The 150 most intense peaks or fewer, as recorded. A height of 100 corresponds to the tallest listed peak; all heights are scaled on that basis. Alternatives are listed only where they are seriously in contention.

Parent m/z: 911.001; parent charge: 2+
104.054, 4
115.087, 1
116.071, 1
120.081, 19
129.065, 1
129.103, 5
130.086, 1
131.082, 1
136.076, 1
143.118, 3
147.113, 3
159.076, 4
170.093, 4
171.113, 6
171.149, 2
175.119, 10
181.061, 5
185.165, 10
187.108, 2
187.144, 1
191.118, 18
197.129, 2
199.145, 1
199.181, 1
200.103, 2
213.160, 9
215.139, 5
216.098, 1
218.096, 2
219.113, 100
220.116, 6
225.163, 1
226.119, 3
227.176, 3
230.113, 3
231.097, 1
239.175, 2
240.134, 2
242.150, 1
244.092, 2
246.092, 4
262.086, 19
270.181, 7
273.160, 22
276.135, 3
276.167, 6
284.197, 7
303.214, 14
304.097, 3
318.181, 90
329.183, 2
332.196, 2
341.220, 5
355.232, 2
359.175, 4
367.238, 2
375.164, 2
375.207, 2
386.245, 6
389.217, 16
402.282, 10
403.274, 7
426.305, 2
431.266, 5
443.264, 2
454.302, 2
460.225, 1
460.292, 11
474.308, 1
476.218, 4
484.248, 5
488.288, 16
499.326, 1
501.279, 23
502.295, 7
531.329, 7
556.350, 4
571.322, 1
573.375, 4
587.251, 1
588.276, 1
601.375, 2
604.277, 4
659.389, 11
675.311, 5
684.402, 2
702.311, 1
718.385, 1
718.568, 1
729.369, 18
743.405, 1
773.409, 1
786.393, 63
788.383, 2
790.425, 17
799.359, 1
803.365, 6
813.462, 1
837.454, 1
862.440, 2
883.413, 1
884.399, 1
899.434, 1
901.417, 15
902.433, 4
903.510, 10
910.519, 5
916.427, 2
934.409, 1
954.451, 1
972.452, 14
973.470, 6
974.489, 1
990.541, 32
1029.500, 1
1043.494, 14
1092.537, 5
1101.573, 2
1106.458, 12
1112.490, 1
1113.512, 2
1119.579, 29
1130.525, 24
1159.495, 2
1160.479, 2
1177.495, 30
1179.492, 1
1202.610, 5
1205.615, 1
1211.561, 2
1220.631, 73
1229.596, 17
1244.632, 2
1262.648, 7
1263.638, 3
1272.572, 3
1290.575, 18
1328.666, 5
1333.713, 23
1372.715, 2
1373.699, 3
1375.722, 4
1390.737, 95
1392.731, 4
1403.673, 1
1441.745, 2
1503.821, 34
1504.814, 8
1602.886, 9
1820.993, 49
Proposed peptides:
1. FAVLGLTESLMQEVRK, near certain
Modifications: none
Chemical formula: C81H137N21O24S
Intensity explained: 60%
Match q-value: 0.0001
Residues the ladder does not order: F1-A2
Matched peaks:
ion	m/z
imm. M	104.054
imm. F	120.081
y(1)-18	129.103
y(1)-17	130.086
int. AV-28	143.118
y(1)	147.113
int. AV	171.113
int. VL-28	185.165
int. LT-28	187.144
a(2)	191.118
int. LT-18	197.129
int. VL	213.160
int. LT	215.139
b(2)	219.113
b(2)+i	220.116
int. TE	231.097
int. VLG	270.181
int. AVL	284.197
y(2)	303.214
b(3)	318.181
int. AVLG	341.220
y(3)	402.282
a(4)	403.274
b(4)	431.266
int. SLMQ	460.225
a(5)	460.292
b(5)	488.288
y(4)	531.329
a(6)	573.375
b(6)	601.375
y(5)	659.389
b(7)-18	684.402
y(13)-18(2+)	743.405
y(6)	790.425
y(7)	903.510
y(8)	990.541
y(9)-18	1101.573
y(9)	1119.579
y(10)-18	1202.610
y(10)	1220.631
y(11)	1333.713
y(12)-18	1372.715
y(12)-17	1373.699
y(12)	1390.737
y(13)	1503.821
y(13)+i	1504.814
y(14)	1602.886
prec	1820.993

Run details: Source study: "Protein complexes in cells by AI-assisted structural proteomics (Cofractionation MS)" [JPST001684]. Sample from Bacillus subtilis subsp. subtilis str. 168. Sample conditions: strain: 168. Proteins were proteolysed with trypsin. The instrument was Q Exactive.